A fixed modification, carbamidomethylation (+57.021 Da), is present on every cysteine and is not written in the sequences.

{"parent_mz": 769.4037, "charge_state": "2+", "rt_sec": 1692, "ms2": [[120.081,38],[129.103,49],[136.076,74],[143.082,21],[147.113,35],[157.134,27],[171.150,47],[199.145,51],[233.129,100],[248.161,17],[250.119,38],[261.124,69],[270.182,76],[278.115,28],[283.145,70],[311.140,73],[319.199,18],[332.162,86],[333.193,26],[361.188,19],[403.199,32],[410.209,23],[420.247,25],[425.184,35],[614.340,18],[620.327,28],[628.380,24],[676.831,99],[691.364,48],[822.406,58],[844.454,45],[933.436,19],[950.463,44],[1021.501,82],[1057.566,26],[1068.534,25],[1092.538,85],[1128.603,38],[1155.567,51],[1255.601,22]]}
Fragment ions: y1 +K at 147.113 | y5 at 628.380 | y7 +TD at 844.454 | y9 +NV at 1057.566 | y10 +A at 1128.603 | y11^2+ +V at 614.340 | b2 +YF at 311.140 | b3 +V at 410.209 | y1-H2O at 129.103 | a2 at 283.145 | imm F at 120.081 | imm Y at 136.076
Peptide: YFVANVTDERPVK
How sure: very strong, 99%
Calculated monoisotopic mass: 1536.7936 Da | Matched intensity: 29% | Bonds covered: 6 of 12 | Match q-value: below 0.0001 | Neutral mass: 1536.793 Da
Probably mixed in: VVAISGSGNVATYTAK/2 at m/z 769.41, with b2 at 199.145 | b3 at 270.182 | y3 at 319.199 | y11 at 1068.534 | y12 at 1155.567

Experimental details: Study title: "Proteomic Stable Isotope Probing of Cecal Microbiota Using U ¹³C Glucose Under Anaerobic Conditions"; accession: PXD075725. Proteomic stable isotope probing was used to identify active members of mouse cecal microbiota that assimilate carbon from glucose. Cecal microbiota were incubated anaerobically in deoxygenated M9 medium with 100% U-13C glucose, and proteins were analysed by metaproteomics to measure 13C incorporation. The sample was digested using trypsin. Precursors were fragmented using HCD; instrument: Orbitrap Fusion Lumos.